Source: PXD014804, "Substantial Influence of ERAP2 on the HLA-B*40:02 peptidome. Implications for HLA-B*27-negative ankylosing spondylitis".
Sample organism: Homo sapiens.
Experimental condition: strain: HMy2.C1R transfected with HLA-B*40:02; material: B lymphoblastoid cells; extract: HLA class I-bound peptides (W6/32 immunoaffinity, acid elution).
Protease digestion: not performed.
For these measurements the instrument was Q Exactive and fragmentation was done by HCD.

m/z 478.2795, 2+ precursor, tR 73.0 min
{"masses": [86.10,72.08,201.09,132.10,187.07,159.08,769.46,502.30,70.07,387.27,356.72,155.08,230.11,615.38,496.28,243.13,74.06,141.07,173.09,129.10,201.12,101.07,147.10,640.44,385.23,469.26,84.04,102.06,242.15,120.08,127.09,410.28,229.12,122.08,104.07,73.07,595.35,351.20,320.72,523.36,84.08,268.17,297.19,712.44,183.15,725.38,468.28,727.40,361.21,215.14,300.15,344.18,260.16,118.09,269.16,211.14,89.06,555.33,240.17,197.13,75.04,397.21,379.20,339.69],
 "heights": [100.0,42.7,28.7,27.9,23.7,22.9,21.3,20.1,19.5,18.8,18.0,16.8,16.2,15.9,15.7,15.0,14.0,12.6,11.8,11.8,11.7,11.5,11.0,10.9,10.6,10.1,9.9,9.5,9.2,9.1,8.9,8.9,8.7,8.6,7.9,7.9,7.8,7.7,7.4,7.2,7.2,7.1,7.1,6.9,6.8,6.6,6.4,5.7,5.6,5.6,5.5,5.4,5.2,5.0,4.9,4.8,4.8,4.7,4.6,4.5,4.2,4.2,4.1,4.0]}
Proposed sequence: VEGPIVTQI
Est. probability: 90%
Alternative assignments: none
PTMs: none; Chemical formula: C43H74N10O14; Monoisotopic mass: 954.5386 Da; Precursor mass error: +6.1 ppm; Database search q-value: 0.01; Source protein: Eukaryotic translation initiation factor 5B (EIF5B, O60841); Location: 893-901; Precursor neutral mass: 954.544 Da
What each peak is: Imm-P at 70.07; Imm-V at 72.08; Imm-T at 74.06; Imm-E-H2O at 84.04; Imm-L/I at 86.10; Imm-Q at 101.07; Imm-E at 102.06; y1 at 132.10; a2 at 201.12; b2 at 229.12; y2-H2O at 242.15; y2-NH3 at 243.13; y2 at 260.16; internal-GPI at 268.17; y3-NH3 at 344.18; y3 at 361.21; internal-EGPI at 397.21; a5 at 468.28; b5 at 496.28; b6 at 595.35